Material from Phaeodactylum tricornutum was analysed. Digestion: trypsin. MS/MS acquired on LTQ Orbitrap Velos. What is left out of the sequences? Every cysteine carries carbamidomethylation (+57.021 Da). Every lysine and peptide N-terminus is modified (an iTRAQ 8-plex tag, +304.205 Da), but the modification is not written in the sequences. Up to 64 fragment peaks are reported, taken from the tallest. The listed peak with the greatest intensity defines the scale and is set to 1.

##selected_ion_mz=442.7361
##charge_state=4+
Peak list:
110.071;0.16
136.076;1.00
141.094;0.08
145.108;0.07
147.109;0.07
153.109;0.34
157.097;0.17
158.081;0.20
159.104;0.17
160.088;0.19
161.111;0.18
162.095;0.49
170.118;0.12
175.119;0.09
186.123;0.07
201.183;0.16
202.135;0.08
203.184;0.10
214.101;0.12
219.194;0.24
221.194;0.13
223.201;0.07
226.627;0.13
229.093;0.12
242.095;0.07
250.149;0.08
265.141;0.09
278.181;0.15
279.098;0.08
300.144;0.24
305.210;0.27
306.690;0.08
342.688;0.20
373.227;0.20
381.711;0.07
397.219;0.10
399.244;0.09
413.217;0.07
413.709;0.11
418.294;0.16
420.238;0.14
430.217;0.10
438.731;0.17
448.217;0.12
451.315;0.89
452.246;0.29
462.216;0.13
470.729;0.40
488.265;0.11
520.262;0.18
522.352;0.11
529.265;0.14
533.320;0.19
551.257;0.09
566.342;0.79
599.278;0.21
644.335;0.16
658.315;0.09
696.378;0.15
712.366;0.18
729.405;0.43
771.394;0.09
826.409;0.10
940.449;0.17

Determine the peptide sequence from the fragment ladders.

The precursor ion (m/z 442.7361, charge 4+) has a neutral mass of 1766.915 Da.

We read the y series from the C-terminus, starting from water plus a proton (19.018):
y1 451.315: +432.297 = K(+304.21)
y2 566.342: +115.027 = D
y3 729.405: +163.063 = Y
From: last y ion; to: whole peptide (MH+); difference: 1038.52 = a gap, not read here

With a proton (1.007) as the starting point, the b ladder from the N-terminus reads:
b1 452.246: +451.239 = M(+15.99) with the terminal +304.21
b2 599.278: +147.032 = M(+15.99)
b3 712.366: +113.088 = L/I
b4 826.409: +114.043 = N
b5 940.449: +114.040 = N

Given the precursor mass, the b ion at 940.449 and the y ion at 729.405 break bonds that are 99.08 apart: V

Record: peptide M(ox)M(ox)INNVYDK, matched; mass 1766.916 Da, calculated. The mass differences alone cannot distinguish L from I.

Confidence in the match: firm
Fragment annotation: 136.08 imm Y, 451.32 y_1, 566.34 y_2, 729.41 y_3, 452.25 b_1, 305.21 whole tag, 599.28 b_2, 712.37 b_3, 940.45 b_5, 826.41 b_4